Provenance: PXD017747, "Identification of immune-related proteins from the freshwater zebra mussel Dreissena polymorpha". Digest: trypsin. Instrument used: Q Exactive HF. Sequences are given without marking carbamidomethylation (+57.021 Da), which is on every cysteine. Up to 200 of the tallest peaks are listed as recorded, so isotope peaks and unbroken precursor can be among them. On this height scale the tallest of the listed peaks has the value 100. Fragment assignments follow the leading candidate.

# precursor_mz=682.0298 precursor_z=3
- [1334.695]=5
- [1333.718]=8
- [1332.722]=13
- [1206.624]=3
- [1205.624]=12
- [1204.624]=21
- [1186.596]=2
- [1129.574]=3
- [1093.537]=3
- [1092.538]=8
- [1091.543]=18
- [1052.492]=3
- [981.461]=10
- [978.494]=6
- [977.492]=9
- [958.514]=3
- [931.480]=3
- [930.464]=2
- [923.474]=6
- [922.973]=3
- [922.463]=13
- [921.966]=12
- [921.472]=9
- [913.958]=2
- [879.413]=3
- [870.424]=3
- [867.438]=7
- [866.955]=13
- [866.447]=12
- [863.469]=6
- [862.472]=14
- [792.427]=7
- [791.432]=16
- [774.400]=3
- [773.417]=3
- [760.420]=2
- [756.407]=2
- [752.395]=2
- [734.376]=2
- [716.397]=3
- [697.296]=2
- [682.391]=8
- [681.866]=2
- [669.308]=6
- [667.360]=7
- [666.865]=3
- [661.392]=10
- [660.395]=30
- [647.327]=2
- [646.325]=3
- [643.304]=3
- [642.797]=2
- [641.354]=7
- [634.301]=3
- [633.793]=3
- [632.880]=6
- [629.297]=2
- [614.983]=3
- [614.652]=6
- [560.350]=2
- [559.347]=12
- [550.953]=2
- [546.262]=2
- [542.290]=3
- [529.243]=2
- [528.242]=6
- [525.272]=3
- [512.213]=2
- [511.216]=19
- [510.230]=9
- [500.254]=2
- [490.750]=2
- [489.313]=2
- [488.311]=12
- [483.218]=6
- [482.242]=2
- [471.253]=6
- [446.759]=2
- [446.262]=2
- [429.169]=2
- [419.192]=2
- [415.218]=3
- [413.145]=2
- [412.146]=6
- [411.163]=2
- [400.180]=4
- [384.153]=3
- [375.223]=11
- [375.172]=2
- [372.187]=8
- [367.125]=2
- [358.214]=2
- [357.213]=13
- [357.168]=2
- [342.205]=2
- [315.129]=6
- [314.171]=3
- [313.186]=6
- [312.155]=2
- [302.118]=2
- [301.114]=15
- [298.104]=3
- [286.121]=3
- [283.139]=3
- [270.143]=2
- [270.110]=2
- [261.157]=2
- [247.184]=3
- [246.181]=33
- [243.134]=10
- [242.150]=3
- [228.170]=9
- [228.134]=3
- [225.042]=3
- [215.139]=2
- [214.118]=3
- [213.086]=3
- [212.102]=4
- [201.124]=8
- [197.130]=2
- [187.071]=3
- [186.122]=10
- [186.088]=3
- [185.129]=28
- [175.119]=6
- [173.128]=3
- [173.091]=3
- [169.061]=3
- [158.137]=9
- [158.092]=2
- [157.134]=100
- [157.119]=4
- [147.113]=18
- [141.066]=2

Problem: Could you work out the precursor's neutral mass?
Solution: With 1.00728 as the proton mass, (m/z − 1.00728) × 3 = 2043.068 Da.

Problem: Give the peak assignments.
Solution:
147.113: y1
246.181: y2
375.223: y3
488.311: y4
559.347: y5
660.395: y6
791.432: y7
862.472: y8
977.492: y9
1091.543: y10
1204.624: y11
1332.722: y12
666.865: y12++
716.397: y13++
773.417: y14++
866.447: y16++
185.129: b2
313.186: b3
228.170: y2-H2O
357.213: y3-H2O
774.400: y7-NH3
921.472: y17-H2O++
921.966: y17-NH3++
734.376: b14-H2O++
157.134: a2
158.092: int(QG-CO)
169.061: int(GE-H2O)
173.091: int(TA)
186.088: int(QG)
186.122: int(NV-CO)
187.071: int(GE)
214.118: int(NV)
215.139: int(LE-CO)
228.134: int(LN)
242.150: int(IQ)
243.134: int(LE)
301.114: int(GEN)
314.171: int(ALE)
315.129: int(QGE)
342.205: int(LEV)
375.172: int(AMTA)
400.180: int(GENV)
415.218: int(TALE)
471.253: int(ENVK)
158.137: a2 isotope
247.184: y2 isotope
302.118: int(GEN) isotope
358.214: y3-H2O isotope
489.313: y4 isotope
560.350: y5 isotope
661.392: y6 isotope
863.469: y8 isotope
866.955: y16++ isotope
922.463: y17-NH3++ isotope
922.973: y17-NH3++ 2nd isotope
923.474: y17-NH3++ 3rd isotope
978.494: y9 isotope
1092.538: y10 isotope
1093.537: y10 2nd isotope
1205.624: y11 isotope
1206.624: y11 2nd isotope
1333.718: y12 isotope

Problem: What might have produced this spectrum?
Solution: AIQGENVKLNDAMTALEVK
Confidence: firm

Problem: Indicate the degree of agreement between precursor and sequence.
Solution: The expected m/z is 682.0296, making the error +0.3 ppm.